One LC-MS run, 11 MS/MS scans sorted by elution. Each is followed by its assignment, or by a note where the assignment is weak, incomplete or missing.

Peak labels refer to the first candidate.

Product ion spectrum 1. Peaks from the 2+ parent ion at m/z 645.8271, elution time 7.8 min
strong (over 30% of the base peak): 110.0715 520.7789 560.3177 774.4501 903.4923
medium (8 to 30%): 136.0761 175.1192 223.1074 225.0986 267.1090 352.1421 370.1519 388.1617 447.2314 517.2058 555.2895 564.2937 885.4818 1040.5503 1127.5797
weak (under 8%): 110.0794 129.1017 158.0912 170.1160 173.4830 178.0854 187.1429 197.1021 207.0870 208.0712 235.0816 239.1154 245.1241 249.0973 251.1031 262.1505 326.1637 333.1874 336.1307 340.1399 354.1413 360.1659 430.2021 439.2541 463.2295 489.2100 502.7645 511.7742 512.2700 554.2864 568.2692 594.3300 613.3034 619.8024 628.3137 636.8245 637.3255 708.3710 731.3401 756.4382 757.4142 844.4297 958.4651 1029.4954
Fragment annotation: 175.1192 = y1 | 262.1505 = y2 | 333.1874 = y3 | 447.2314 = y4 | 560.3177 = y5 | 774.4501 = y6 | 903.4923 = y7 | 1040.5503 = y8 | 520.7789 = y8²⁺ | 1127.5797 = y9 | 564.2937 = y9²⁺ | 251.1031 = b2 | 388.1617 = b3 | 517.2058 = b4 | 731.3401 = b5 | 844.4297 = b6 | 958.4651 = b7 | 1029.4954 = b8 | 158.0912 = y1-NH3 | 245.1241 = y2-NH3 | 430.2021 = y4-NH3 | 756.4382 = y6-H2O | 757.4142 = y6-NH3 | 885.4818 = y7-H2O | 511.7742 = y8-H2O²⁺ | 512.2700 = y8-NH3²⁺ | 555.2895 = y9-H2O²⁺ | 370.1519 = b3-H2O | 223.1074 = a2 | 360.1659 = a3 | 489.2100 = a4 | 636.8245 = precursor-H2O²⁺ | 197.1021 = internal SH-CO | 207.0870 = internal SH-H2O | 225.0986 = internal SH | 239.1154 = internal HE-CO | 249.0973 = internal HE-H2O | 267.1090 = internal HE | 336.1307 = internal SHE-H2O | 354.1413 = internal SHE | 568.2692 = internal SHEK[hydroxyisobutyryl] | 594.3300 = internal HEK[hydroxyisobutyryl]L | 110.0715 = imm(H) | 136.0761 = imm(Y) | 637.3255 = precursor-H2O²⁺ isotope
Interpretation: YSHEK[hydroxyisobutyryl]LNASR
Confidence in the match: 90%
Also possible: none
Elemental formula: C55H87N17O19
Share of listed intensity explained: 89%
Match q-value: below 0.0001

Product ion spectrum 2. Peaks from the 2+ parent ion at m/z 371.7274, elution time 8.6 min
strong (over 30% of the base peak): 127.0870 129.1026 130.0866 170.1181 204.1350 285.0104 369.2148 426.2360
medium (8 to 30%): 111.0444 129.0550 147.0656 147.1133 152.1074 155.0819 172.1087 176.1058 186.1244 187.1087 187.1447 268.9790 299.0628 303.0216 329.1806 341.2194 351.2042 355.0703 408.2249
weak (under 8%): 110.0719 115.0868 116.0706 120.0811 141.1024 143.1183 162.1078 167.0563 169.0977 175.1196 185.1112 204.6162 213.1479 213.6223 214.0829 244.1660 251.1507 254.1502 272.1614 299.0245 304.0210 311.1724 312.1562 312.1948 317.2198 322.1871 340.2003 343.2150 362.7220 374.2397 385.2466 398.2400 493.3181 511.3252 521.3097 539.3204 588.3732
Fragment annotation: 147.1133 = y1 | 204.1350 = y2 | 317.2198 = y3 | 312.1948 = b3 | 426.2360 = b4 | 539.3204 = b5 | 129.1026 = y1-H2O | 130.0866 = y1-NH3 | 186.1244 = y2-H2O | 187.1087 = y2-NH3 | 408.2249 = b4-H2O | 521.3097 = b5-H2O | 398.2400 = a4 | 511.3252 = a5 | 362.7220 = precursor-H2O²⁺ | 311.1724 = internal ITN-H2O | 329.1806 = internal ITN
Interpretation: PITNLGK
Confidence in the match: 60%
Also possible: none

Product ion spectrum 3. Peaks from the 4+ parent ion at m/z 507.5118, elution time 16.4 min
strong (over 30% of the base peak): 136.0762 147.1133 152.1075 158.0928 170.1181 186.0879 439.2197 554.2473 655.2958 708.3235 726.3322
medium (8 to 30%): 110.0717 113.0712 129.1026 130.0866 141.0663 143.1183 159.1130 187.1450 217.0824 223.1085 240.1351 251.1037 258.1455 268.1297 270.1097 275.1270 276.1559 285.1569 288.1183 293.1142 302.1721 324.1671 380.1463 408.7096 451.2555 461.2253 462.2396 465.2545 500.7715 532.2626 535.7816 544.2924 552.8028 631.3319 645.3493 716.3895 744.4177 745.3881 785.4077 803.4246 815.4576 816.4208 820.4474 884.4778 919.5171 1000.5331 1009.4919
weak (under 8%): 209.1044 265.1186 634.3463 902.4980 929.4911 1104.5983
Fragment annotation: -
Interpretation: unidentified

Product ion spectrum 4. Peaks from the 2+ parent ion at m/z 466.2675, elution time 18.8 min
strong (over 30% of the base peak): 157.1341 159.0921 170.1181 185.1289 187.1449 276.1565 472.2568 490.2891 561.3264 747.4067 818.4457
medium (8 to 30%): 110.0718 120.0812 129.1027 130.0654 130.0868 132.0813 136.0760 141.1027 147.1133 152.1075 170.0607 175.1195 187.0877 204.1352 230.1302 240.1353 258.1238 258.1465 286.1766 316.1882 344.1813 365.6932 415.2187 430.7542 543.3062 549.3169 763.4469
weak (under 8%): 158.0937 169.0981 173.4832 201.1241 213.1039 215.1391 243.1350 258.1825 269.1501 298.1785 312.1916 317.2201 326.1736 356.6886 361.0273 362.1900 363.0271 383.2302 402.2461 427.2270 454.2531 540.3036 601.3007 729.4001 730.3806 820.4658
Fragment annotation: 147.1133 = y1 | 276.1565 = y2 | 490.2891 = y3 | 561.3264 = y4 | 747.4067 = y5 | 818.4457 = y6 | 185.1289 = b2 | 129.1027 = y1-H2O | 130.0868 = y1-NH3 | 258.1465 = y2-H2O | 729.4001 = y5-H2O | 730.3806 = y5-NH3 | 365.6932 = y5-NH3²⁺ | 157.1341 = a2 | 230.1302 = internal AW-CO | 258.1238 = internal AW | 258.1825 = internal AK[hydroxyisobutyryl]-CO | 286.1766 = internal AK[hydroxyisobutyryl] | 316.1882 = internal K[hydroxyisobutyryl]E-CO | 326.1736 = internal K[hydroxyisobutyryl]E-H2O | 344.1813 = internal K[hydroxyisobutyryl]E | 415.2187 = internal AK[hydroxyisobutyryl]E | 472.2568 = internal WAK[hydroxyisobutyryl] | 601.3007 = internal WAK[hydroxyisobutyryl]E | 159.0921 = imm(W)
Interpretation: LAWAK[hydroxyisobutyryl]EK
Confidence in the match: 90%
Also possible: none
Elemental formula: C44H70N10O12
Share of listed intensity explained: 64%
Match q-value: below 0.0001

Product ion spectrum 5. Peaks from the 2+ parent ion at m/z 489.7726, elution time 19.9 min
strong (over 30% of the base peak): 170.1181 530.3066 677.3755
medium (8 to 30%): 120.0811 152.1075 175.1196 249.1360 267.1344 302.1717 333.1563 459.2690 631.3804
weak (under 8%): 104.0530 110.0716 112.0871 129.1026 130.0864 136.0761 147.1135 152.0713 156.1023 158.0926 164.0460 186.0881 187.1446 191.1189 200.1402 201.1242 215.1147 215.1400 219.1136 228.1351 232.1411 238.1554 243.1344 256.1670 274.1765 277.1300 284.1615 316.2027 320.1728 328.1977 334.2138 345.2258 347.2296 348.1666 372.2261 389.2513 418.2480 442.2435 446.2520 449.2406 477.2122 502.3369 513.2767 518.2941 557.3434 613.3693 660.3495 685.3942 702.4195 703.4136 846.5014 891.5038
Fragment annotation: 175.1196 = y1 | 232.1411 = y2 | 345.2258 = y3 | 459.2690 = y4 | 530.3066 = y5 | 677.3755 = y6 | 891.5038 = y7 | 302.1717 = b2 | 449.2406 = b3 | 158.0926 = y1-NH3 | 215.1147 = y2-NH3 | 328.1977 = y3-NH3 | 442.2435 = y4-NH3 | 513.2767 = y5-NH3 | 660.3495 = y6-NH3 | 284.1615 = b2-H2O | 274.1765 = a2 | 186.0881 = internal AN | 191.1189 = internal FA-CO | 200.1402 = internal NL-CO | 219.1136 = internal FA | 228.1351 = internal NL | 333.1563 = internal FAN | 112.0871 = imm(R-NH3) | 120.0811 = imm(F)
Interpretation: SK[hydroxyisobutyryl]FANLGR
Confidence in the match: 90%
Also possible: none
Elemental formula: C43H71N13O13
Share of listed intensity explained: 54%
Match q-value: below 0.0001

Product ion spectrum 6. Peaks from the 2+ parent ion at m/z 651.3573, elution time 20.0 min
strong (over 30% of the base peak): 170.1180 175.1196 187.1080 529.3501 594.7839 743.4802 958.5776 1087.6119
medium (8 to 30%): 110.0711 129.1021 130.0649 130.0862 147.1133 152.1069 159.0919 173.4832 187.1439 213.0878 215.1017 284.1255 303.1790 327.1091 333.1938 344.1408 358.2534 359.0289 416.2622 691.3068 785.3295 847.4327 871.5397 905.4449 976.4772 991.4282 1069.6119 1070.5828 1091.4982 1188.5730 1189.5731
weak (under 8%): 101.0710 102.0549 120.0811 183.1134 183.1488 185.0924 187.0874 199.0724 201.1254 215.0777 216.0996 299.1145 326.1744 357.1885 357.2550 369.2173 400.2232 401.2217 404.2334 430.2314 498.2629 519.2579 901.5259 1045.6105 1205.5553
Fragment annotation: 175.1196 = y1 | 303.1790 = y2 | 416.2622 = y3 | 529.3501 = y4 | 743.4802 = y5 | 871.5397 = y6 | 958.5776 = y7 | 1087.6119 = y8 | 215.1017 = b2 | 344.1408 = b3 | 1069.6119 = y8-H2O | 1070.5828 = y8-NH3 | 187.1080 = a2 | 216.0996 = internal SQ | 430.2314 = internal SQK[hydroxyisobutyryl] | 101.0710 = imm(Q) | 102.0549 = imm(E)
Interpretation: DVESQK[hydroxyisobutyryl]ILQR
Confidence in the match: 90%
Also possible: none
Elemental formula: C55H96N16O20
Share of listed intensity explained: 45%
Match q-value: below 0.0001

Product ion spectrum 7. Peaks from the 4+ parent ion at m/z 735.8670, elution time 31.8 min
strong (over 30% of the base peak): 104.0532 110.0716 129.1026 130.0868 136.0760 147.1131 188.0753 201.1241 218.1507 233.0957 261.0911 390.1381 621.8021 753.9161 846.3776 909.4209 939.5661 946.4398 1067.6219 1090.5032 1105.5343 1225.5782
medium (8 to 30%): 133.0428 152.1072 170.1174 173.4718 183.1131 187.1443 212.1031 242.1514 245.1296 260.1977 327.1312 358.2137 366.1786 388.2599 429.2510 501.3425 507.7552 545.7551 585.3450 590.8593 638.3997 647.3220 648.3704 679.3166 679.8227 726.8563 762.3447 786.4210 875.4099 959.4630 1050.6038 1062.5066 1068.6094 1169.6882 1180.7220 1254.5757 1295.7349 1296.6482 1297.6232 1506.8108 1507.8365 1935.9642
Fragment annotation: 147.1131 = y1 | 260.1977 = y2 | 388.2599 = y3 | 501.3425 = y4 | 638.3997 = y5 | 939.5661 = y7 | 1067.6219 = y8 | 590.8593 = y9²⁺ | 1295.7349 = y10 | 648.3704 = y10²⁺ | 753.9161 = y12²⁺ | 261.0911 = b2 | 390.1381 = b3 | 129.1026 = y1-H2O | 130.0868 = y1-NH3 | 1050.6038 = y8-NH3 | 233.0957 = a2 | 327.1312 = internal PND | 358.2137 = internal PFL | 429.2510 = internal PFLA | 104.0532 = imm(M) | 110.0716 = imm(H) | 133.0428 = imm(C(cam))
Interpretation: MEEVC[Carbamidomethyl]GGDKPFLAPNDLQSK[hydroxyisobutyryl]HLQLK
Confidence in the match: 90%
Also possible: none
Elemental formula: C128H206N34O41S2
Share of listed intensity explained: 44%
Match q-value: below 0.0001

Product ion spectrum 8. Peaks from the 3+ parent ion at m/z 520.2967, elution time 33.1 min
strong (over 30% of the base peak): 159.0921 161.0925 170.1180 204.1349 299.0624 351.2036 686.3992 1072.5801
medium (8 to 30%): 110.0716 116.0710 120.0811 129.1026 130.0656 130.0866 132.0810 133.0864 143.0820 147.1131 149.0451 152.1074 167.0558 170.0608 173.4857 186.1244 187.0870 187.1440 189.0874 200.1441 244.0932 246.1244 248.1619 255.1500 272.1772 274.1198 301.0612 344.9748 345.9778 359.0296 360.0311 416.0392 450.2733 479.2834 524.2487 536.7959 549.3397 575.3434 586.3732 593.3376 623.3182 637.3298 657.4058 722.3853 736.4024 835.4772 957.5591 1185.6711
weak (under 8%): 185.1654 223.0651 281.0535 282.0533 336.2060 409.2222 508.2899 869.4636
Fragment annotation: 147.1131 = y1 | 248.1619 = y2 | 575.3434 = y5 | 129.1026 = y1-H2O | 130.0866 = y1-NH3 | 116.0710 = y2-NH3²⁺ | 549.3397 = y10-H2O²⁺
Interpretation: ETNVLAAAK[hydroxyisobutyryl]VIDTK
Confidence in the match: 25%
Also possible: none

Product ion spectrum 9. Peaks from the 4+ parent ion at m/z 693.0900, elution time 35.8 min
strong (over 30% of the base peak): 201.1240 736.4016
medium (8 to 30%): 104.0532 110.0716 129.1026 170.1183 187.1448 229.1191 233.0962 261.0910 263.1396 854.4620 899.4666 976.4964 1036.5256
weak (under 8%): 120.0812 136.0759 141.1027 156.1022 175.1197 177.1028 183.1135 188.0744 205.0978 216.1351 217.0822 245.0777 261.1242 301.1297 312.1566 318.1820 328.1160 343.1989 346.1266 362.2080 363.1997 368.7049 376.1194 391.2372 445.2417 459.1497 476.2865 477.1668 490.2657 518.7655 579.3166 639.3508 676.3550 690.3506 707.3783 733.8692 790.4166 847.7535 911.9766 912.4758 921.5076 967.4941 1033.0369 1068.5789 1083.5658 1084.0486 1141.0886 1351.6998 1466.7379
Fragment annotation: 175.1197 = y1 | 363.1997 = y3 | 476.2865 = y4 | 639.3508 = y5 | 736.4016 = y6 | 368.7049 = y6²⁺ | 899.4666 = y7 | 1036.5256 = y8 | 518.7655 = y8²⁺ | 1351.6998 = y10 | 676.3550 = y10²⁺ | 1466.7379 = y11 | 733.8692 = y11²⁺ | 790.4166 = y12²⁺ | 854.4620 = y13²⁺ | 911.9766 = y14²⁺ | 976.4964 = y15²⁺ | 1033.0369 = y16²⁺ | 1083.5658 = y17²⁺ | 1141.0886 = y18²⁺ | 847.7535 = y20³⁺ | 229.1191 = b2 | 967.4941 = y15-H2O²⁺ | 201.1240 = a2 | 217.0822 = internal DT | 233.0962 = internal ME-CO | 245.0777 = internal ED | 261.0910 = internal ME | 261.1242 = internal YP | 301.1297 = internal HY | 328.1160 = internal EDT-H2O | 346.1266 = internal EDT | 376.1194 = internal MED | 477.1668 = internal MEDT | 104.0532 = imm(M) | 110.0716 = imm(H) | 136.0759 = imm(Y) | 912.4758 = y14²⁺ isotope
Interpretation: DIMEDTIEDKLDTK[hydroxyisobutyryl]HYPYISTR
Confidence in the match: 85%
Also possible: none
Elemental formula: C121H189N29O43S
Share of listed intensity explained: 71%
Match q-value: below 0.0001

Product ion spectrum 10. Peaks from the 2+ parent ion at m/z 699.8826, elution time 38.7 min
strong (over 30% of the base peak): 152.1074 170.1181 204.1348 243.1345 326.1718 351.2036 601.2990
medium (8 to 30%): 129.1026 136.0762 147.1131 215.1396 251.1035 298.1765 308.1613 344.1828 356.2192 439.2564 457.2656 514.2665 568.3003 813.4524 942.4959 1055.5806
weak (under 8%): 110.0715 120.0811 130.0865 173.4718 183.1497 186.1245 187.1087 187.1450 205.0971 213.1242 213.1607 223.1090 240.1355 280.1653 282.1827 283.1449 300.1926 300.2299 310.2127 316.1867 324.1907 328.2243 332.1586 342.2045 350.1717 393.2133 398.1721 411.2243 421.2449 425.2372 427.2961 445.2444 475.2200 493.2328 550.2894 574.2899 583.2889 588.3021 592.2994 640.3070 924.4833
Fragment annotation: 147.1131 = y1 | 204.1348 = y2 | 351.2036 = y3 | 514.2665 = y4 | 601.2990 = y5 | 813.4524 = y7 | 942.4959 = y8 | 1055.5806 = y9 | 344.1828 = b2 | 457.2656 = b3 | 129.1026 = y1-H2O | 130.0865 = y1-NH3 | 186.1245 = y2-H2O | 187.1087 = y2-NH3 | 583.2889 = y5-H2O | 924.4833 = y8-H2O | 326.1718 = b2-H2O | 439.2564 = b3-H2O | 568.3003 = b4-H2O | 316.1867 = a2 | 205.0971 = internal FG | 213.1607 = internal LV | 215.1396 = internal LE-CO | 223.1090 = internal SY-CO | 243.1345 = internal LE | 251.1035 = internal SY | 282.1827 = internal LVS-H2O | 300.1926 = internal LVS | 300.2299 = internal K[hydroxyisobutyryl]L-CO | 324.1907 = internal ELV-H2O | 328.2243 = internal K[hydroxyisobutyryl]L | 332.1586 = internal VSY-H2O | 342.2045 = internal ELV | 350.1717 = internal VSY | 356.2192 = internal LEL | 398.1721 = internal SYF | 120.0811 = imm(F) | 136.0762 = imm(Y)
Interpretation: EK[hydroxyisobutyryl]LELVSYFGK
Confidence in the match: 90%
Also possible: none
Elemental formula: C66H103N13O20
Share of listed intensity explained: 70%
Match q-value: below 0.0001

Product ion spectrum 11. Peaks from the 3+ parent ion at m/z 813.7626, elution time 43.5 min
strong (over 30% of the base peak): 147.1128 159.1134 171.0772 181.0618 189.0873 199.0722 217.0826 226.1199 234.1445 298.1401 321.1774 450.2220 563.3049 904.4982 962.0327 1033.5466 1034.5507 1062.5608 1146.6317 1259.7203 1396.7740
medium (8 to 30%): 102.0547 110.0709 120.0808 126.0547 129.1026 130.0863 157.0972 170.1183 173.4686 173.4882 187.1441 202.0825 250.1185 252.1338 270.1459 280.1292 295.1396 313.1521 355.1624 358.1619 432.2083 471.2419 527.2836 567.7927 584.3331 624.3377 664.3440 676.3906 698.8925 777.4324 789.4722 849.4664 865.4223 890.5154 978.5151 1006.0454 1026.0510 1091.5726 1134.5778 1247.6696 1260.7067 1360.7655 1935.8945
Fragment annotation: 147.1128 = y1 | 234.1445 = y2 | 321.1774 = y3 | 450.2220 = y4 | 563.3049 = y5 | 676.3906 = y6 | 789.4722 = y7 | 904.4982 = y8 | 1033.5466 = y9 | 1146.6317 = y10 | 1259.7203 = y11 | 1396.7740 = y12 | 698.8925 = y12²⁺ | 849.4664 = y14²⁺ | 962.0327 = y16²⁺ | 1062.5608 = y19²⁺ | 217.0826 = b2 | 129.1026 = y1-H2O | 130.0863 = y1-NH3 | 432.2083 = y4-H2O | 199.0722 = b2-H2O | 298.1401 = b3-H2O | 355.1624 = b4-H2O | 102.0547 = a1 | 189.0873 = a2 | 157.0972 = internal VG | 202.0825 = internal GGS | 226.1199 = internal PQ | 295.1396 = internal SPQ-H2O | 313.1521 = internal SPQ | 358.1619 = internal IED | 527.2836 = internal PQSK[hydroxyisobutyryl] | 664.3440 = internal PQSK[hydroxyisobutyryl]H | 777.4324 = internal PQSK[hydroxyisobutyryl]HL | 110.0709 = imm(H)
Interpretation: ESVGGSPQSK[hydroxyisobutyryl]HLIEDLIIESSK
Confidence in the match: 90%
Also possible: none
Elemental formula: C105H175N27O39
Share of listed intensity explained: 67%
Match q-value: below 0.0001

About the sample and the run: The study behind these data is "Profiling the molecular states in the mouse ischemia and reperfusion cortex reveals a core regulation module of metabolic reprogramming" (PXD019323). In terms of species, the sample is from Mus musculus. Protein cleavage by trypsin. Recorded with HCD fragmentation (instrument: Q Exactive Plus).